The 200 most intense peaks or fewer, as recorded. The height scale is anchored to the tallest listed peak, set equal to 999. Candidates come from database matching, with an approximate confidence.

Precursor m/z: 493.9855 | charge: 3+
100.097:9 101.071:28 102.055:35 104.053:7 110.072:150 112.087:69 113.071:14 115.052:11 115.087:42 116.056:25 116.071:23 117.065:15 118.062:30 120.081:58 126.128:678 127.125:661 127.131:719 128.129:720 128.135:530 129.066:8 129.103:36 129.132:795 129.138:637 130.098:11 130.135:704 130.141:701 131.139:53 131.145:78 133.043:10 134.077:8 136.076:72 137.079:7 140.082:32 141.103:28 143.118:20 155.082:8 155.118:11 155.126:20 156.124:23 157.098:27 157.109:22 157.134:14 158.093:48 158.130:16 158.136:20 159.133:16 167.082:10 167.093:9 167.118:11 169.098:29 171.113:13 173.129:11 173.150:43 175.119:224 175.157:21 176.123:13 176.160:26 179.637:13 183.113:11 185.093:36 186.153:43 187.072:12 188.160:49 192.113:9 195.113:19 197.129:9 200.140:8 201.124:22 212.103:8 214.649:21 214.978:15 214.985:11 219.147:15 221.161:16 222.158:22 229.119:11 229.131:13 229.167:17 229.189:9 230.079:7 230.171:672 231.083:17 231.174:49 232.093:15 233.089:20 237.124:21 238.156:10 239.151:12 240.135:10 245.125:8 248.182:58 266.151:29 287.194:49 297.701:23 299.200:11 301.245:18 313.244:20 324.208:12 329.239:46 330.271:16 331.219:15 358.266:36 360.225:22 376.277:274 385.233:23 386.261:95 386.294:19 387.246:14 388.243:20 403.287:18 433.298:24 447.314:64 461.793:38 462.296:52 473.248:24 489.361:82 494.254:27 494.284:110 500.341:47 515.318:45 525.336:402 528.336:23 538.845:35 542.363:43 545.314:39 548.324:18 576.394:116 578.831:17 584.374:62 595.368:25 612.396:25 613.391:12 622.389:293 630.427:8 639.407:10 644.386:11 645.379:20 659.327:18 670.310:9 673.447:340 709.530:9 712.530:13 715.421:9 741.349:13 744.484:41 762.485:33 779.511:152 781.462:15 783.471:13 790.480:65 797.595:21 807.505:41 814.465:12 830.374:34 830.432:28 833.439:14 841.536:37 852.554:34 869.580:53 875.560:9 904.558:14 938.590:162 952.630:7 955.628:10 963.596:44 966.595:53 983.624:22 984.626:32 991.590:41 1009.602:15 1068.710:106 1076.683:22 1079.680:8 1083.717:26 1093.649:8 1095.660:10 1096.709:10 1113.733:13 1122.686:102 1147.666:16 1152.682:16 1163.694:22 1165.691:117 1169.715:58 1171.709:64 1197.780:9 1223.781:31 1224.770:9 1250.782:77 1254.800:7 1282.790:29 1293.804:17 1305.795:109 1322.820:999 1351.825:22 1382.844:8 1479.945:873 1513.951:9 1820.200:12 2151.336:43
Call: (tmt)-GVRPPAPSLK(tmt)
Estimated confidence: 0.99
PTMs: a TMT 6/10/11-plex tag on the N-terminus and a TMT 6/10/11-plex tag on K10; Protein: Sortilin-related receptor (SORL1, Q92673); Protein positions: 1840-1849; Protein's organism: Homo sapiens
Marked peaks: 376.277 y1; 489.361 y2; 576.394 y3; 673.447 y4; 744.484 y5; 841.536 y6; 938.590 y7; 287.194 b1; 386.261 b2; 542.363 b3; 807.505 b6; 904.558 b7; 991.590 b8; 1076.683 y8-H2O; 538.845 y8-H2O++; 525.336 b3-NH3; 622.389 b4-NH3; 360.225 b5-NH3++; 790.480 b6-NH3; 358.266 a2; 779.511 a6; 963.596 a8; 1479.945 parent; 266.151 int(PPA); 112.087 imm R-NH3; 230.171 cleaved tag; 126.128 reporter; 127.125 reporter; 127.131 reporter; 128.129 reporter; 128.135 reporter; 129.132 reporter; 129.138 reporter; 130.135 reporter; 130.141 reporter; 131.139 reporter; 131.145 reporter; 231.174 cleaved tag iso1

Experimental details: Derived from Homo sapiens. The sample: strain: iPSC line with NKX2-1 GFP and SFTPC tdTomato reporters; material: iPSC-derived alveolar epithelial type 2 cells; genotype: doxycycline-inducible KRAS G12D in AAVS1; extract: whole proteome; tmt mix: doxycycline vs vehicle. The protease used was trypsin. Which instrument? Q Exactive HF-X. Fragment m/z values are singly charged equivalents where a charge could be assigned, and as recorded otherwise.